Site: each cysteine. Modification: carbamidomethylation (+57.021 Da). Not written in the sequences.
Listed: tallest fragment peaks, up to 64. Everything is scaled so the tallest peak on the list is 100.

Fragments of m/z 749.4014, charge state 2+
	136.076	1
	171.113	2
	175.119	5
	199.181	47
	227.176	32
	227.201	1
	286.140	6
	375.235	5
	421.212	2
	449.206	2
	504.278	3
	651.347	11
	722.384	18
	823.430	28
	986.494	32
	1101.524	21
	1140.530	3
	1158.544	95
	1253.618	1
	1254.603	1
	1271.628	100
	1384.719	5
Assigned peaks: 136.076 (immonium Y), 171.113 (IG internal), 175.119 (y1), 199.181 (a2), 227.176 (b2), 286.140 (IGD internal), 375.235 (y3), 449.206 (IGDY internal), 504.278 (y4), 651.347 (y5), 722.384 (y6), 823.430 (y7), 986.494 (y8), 1101.524 (y9), 1140.530 (y10-H2O), 1158.544 (y10), 1253.618 (y11-H2O), 1254.603 (y11-NH3), 1271.628 (y11), 1384.719 (y12)
Candidates:
  IIIGDYTAFESIR	very strong
Monoisotopic mass: 1496.7875 Da; Precursor error: +0.5 ppm; Explained intensity: 99%; Bonds covered: 11 of 12; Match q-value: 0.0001; From protein: Nuclear pore complex protein Nup85 (LOC113492237, A0A7E5VAW0); Location: 295-307; Species: Trichoplusia ni; Neutral mass: 1496.788 Da; Order not fixed by the main ion series: S11-I12

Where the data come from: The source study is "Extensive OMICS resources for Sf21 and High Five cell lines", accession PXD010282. The study covers Spodoptera frugiperda and Trichoplusia ni. Experimental condition: strain: High Five; material: cells; extract: tryptic peptides, high pH reversed-phase prefractionated; method: MaxQuant Andromeda peak list, HCD FTMS. The digest was prepared with trypsin. Fragment m/z values are singly charged equivalents where a charge could be assigned, and as recorded otherwise.